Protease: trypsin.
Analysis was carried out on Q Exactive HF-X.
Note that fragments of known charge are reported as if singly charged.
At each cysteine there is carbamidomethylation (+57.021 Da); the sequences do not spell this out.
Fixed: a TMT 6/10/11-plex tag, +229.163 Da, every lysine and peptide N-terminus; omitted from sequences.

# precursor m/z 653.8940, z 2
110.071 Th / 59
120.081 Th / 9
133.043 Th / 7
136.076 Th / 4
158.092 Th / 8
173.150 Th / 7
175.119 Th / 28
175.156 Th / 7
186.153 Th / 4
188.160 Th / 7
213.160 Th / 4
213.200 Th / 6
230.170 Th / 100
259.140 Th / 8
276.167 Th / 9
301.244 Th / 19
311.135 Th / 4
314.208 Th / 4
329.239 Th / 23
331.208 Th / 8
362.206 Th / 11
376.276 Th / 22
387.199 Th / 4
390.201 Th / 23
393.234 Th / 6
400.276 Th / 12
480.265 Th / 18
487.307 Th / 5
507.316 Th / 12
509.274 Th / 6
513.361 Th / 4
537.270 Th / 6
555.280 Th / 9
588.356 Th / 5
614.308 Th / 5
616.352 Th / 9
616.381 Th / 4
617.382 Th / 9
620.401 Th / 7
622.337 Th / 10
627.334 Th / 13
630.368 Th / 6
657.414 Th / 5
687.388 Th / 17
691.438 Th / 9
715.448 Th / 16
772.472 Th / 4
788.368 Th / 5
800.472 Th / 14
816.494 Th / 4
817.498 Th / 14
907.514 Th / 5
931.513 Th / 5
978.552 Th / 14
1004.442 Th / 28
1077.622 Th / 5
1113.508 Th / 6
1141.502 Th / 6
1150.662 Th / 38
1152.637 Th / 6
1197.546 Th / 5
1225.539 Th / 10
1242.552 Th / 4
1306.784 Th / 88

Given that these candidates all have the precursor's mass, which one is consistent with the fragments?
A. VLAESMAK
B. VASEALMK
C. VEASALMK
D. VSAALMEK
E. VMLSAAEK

B, peptide VASEALMK. Matched b and y ions stand at 5 for A, 13 for B, 10 for C, 5 for D and 4 for E.

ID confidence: 99%
Peak assignments: 230.17 (whole tag) | 301.24 (a1+) | 329.24 (b1+) | 376.28 (y1+) | 400.28 (b2+) | 487.31 (b3+) | 507.32 (y2+) | 588.36 (a4+) | 616.35 (b4+) | 620.40 (y3+) | 687.39 (b5+) | 691.44 (y4+) | 772.47 (a6+) | 800.47 (b6+) | 907.51 (y6+) | 931.51 (b7+) | 978.55 (y7+) | 1306.78 (precursor+)